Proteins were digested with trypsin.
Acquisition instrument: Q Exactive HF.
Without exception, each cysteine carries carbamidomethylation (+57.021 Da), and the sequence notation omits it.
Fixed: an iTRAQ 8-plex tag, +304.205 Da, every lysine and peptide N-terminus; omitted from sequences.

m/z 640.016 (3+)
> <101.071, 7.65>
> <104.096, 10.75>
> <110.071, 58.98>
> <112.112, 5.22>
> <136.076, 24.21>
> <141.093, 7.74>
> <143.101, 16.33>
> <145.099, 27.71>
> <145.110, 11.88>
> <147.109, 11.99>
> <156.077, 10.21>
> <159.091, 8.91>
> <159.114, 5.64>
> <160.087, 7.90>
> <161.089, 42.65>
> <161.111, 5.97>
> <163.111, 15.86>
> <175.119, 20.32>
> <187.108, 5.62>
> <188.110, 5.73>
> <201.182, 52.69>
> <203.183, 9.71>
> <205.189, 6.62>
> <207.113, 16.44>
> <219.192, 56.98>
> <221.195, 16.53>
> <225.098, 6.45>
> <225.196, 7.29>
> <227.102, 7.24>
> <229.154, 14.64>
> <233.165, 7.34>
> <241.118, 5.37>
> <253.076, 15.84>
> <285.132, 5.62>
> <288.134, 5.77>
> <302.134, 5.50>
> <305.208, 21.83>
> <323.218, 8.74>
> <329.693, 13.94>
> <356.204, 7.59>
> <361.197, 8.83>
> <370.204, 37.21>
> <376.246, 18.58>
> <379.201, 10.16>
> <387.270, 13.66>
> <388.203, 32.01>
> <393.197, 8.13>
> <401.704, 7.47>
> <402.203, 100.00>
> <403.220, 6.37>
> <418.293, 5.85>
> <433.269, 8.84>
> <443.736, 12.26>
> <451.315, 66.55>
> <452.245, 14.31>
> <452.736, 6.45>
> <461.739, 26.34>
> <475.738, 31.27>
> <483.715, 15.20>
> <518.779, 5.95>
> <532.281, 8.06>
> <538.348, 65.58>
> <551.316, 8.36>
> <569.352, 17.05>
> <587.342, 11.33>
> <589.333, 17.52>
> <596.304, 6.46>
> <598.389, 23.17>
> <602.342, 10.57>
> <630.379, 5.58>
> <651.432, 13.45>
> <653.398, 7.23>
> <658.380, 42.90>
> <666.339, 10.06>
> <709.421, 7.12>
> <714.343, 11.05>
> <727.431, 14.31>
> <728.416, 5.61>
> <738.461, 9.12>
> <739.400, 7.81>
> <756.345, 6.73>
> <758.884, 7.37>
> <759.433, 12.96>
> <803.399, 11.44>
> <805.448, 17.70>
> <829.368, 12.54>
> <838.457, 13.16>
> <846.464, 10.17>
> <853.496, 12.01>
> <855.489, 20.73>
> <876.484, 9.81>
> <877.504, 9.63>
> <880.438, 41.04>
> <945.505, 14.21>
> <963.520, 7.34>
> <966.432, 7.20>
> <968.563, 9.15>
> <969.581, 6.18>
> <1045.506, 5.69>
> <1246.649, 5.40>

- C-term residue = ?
  Lysine, i.e. K.

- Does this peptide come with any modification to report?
  Yes, as follows: oxidation on M1 and deamidation on N3.

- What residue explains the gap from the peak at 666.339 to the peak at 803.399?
  The two peaks differ by 137.060; this matches histidine (H), residue mass 137.059.

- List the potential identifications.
  M(+15.99)VN(+0.98)HFIQEFK (prob. 99%)

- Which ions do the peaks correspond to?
  imm Q 101.071
imm H 110.071
b4-H2O++ 393.197
b4++ 402.203
y1 451.315
b1 452.245
b5++ 475.738
b6++ 532.281
b2 551.316
b7++ 596.304
y2 598.389
b3-CH4SO 602.342
b3 666.339
y3-H2O 709.421
y3 727.431
b4-CH4SO 739.400
b4 803.399
y4-NH3 838.457
y4 855.489
y5 968.563

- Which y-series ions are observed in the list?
  y1, y2, y3, y4 and y5.

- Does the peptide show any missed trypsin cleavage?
  None were missed.

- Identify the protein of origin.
  Heat shock 70 kDa protein cognate 4 (C7M84_020402, A0A423SC79), residues 259 to 268 (shared; other genes: 1).